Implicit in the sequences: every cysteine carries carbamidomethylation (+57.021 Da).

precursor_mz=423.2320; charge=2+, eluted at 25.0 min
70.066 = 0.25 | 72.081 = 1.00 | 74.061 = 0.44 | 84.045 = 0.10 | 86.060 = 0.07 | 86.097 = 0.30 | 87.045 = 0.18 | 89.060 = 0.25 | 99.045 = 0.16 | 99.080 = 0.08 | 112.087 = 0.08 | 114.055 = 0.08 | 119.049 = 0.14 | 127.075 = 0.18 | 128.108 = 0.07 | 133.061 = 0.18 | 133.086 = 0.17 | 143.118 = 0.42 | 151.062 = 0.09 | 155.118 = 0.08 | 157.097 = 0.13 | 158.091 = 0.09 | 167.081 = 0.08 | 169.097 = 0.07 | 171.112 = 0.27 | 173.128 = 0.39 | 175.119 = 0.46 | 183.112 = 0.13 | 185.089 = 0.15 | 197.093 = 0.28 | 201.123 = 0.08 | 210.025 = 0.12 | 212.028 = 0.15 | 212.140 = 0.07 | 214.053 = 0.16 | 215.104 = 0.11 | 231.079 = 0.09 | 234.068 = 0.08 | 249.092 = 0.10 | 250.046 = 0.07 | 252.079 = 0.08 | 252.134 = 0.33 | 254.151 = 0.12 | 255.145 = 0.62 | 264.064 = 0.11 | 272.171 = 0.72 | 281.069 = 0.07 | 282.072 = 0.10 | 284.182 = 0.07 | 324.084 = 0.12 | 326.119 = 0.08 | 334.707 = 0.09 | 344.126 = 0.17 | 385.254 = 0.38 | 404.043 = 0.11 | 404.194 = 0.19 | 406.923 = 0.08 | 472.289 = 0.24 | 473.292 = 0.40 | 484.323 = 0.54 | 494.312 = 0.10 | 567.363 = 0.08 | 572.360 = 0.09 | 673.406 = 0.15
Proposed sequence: (ac)-ATM(ox)VLPR (high)
Modifications: acetylation on the N-terminus and oxidation on M3
Elemental formula: C36H64N10O11S
Mass error: +2.1 ppm
Organism: Mus musculus
Observed mass: 844.449 Da
Residues the ladder does not order: none
Peaks accounted for:
m/z 175.119: y1 +R
m/z 272.171: y2 +P
m/z 385.254: y3 +L
m/z 484.323: y4 +V
m/z 114.055: b1 +(ac)-A
m/z 215.104: b2 +T
m/z 158.091: y1-NH3
m/z 255.145: y2-NH3
m/z 567.363: y5-CH4SO
m/z 197.093: b2-H2O
m/z 344.126: b3-H2O
m/z 86.060: a1
m/z 231.079: int(TM(ox)-H2O)
m/z 249.092: int(TM(ox))
m/z 70.066: imm P
m/z 72.081: imm V
m/z 74.061: imm T
m/z 86.097: imm L/I
m/z 112.087: imm R-NH3

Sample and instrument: In terms of species, the sample is from Mus musculus. Conditions of this sample: material: cerebral cortex; genotype: 14-3-3θ S232A knock-in; sex: female; time: 3 months of age; extract: anti-14-3-3θ immunoprecipitation. Proteolysis was carried out with trypsin. The spectra come from LTQ Orbitrap Velos, and fragmentation was by HCD.